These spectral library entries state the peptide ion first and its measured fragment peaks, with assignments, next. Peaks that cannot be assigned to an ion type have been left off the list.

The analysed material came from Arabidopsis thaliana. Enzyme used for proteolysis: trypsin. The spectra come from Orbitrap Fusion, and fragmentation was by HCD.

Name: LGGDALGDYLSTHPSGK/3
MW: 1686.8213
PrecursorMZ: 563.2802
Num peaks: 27
136.0755 419 immonium Y
143.1175 203 a(2)
171.1127 370 b(2)
173.0548 90 internal GD
204.1329 138 y(2)
230.0779 245 internal GGD
244.0920 212 internal GDA
291.1633 143 y(3)
301.1136 333 internal GGDA
343.1641 146 b(4)
357.1827 116 y(7)^2+
386.2045 201 a(5)
388.2194 900 y(4)
414.1964 173 b(5)
525.2821 145 y(5)
581.2827 194 y(11)^2+
626.3277 251 y(6)
637.8192 131 y(12)^2+
699.3284 172 b(8)
713.3593 999 y(7)
778.8768 155 y(16)-H2O^2+
787.8771 182 y(16)^2+
826.4465 442 y(8)
989.5073 240 y(9)
1104.5343 195 y(10)
1161.5482 713 y(11)
1274.6318 227 y(12)
Match confidence: very high